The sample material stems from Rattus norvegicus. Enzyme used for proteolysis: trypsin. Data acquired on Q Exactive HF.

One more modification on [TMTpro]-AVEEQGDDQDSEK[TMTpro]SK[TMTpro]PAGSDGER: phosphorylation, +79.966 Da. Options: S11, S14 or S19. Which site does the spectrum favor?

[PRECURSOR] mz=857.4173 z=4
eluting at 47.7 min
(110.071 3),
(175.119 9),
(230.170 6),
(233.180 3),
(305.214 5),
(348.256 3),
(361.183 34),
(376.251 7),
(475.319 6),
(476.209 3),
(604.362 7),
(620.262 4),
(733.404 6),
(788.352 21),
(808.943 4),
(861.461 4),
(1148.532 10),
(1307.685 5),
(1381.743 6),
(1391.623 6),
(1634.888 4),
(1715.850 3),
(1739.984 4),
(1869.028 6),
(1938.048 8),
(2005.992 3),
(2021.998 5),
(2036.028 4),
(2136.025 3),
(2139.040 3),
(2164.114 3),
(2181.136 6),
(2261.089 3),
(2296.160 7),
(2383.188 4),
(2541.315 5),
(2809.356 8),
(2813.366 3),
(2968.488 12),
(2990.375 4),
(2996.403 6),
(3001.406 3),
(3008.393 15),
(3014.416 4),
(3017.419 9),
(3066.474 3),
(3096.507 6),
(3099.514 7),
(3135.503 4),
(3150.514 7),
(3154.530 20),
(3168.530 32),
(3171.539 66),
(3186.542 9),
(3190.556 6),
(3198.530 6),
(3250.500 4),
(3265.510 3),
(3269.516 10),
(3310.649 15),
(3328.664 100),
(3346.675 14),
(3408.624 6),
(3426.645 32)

Site = S11; peptide = [TMTpro]-AVEEQGDDQDS[Phospho]EK[TMTpro]SK[TMTpro]PAGSDGER. y10 at 1307.685, y11 at 1739.984 and y12 at 1869.028: consistent with S11, not with S14. Supporting ion data: y8 at 788.352, y10 at 1307.685 and y12 at 1869.028. Fit: S11, not S19.

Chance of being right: 0.99
Peak identities:
* 175.119 = y1
* 305.214 = intact tag
* 348.256 = a1
* 361.183 = y3
* 376.251 = b1
* 475.319 = b2
* 476.209 = y4
* 604.362 = b3
* 620.262 = y6
* 733.404 = b4
* 788.352 = y8
* 861.461 = b5
* 1148.532 = b8
* 1307.685 = y10
* 1391.623 = b10
* 1739.984 = y11
* 1869.028 = y12
* 1938.048 = y13-H3PO4
* 2021.998 = b13-H3PO4
* 2036.028 = y13
* 2181.136 = y15-H3PO4
* 2261.089 = y15-H2O
* 2296.160 = y16-H3PO4
* 2541.315 = b15-H3PO4
* 2968.488 = b20-H3PO4
* 3066.474 = b20
* 3154.530 = b22-H3PO4
* 3426.645 = prec